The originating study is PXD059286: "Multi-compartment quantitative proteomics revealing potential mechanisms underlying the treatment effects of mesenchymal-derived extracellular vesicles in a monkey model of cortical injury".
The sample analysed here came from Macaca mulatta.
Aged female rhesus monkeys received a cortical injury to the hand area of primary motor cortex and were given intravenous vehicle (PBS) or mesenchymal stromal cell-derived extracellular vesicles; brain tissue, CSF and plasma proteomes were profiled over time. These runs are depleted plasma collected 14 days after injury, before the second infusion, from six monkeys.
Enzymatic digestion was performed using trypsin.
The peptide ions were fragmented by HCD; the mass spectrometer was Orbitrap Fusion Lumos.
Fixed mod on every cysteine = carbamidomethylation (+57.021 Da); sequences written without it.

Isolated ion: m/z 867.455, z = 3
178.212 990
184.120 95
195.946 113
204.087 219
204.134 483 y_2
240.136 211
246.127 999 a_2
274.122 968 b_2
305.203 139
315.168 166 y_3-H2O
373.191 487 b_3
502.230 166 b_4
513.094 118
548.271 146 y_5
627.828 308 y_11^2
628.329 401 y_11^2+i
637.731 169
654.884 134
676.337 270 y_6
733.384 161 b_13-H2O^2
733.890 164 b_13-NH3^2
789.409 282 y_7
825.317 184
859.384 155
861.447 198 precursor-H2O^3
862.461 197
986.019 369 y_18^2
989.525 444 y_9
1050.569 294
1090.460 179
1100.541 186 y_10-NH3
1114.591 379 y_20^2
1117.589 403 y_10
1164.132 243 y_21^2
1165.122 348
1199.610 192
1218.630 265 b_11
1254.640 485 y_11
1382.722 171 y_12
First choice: CLVEKGDVAFVKHQTVLQNTEGK, probability 99%
Modifications: only the fixed ones; Intensity explained: 69%; Source protein: Serotransferrin (TF, F7DHR8); Residues: 542-564; Organism: Macaca mulatta; Measured neutral mass: 2599.343 Da; Order not fixed by the main ion series: C1-L2, G6-V11, T15-V16, N19-E21, G22-K23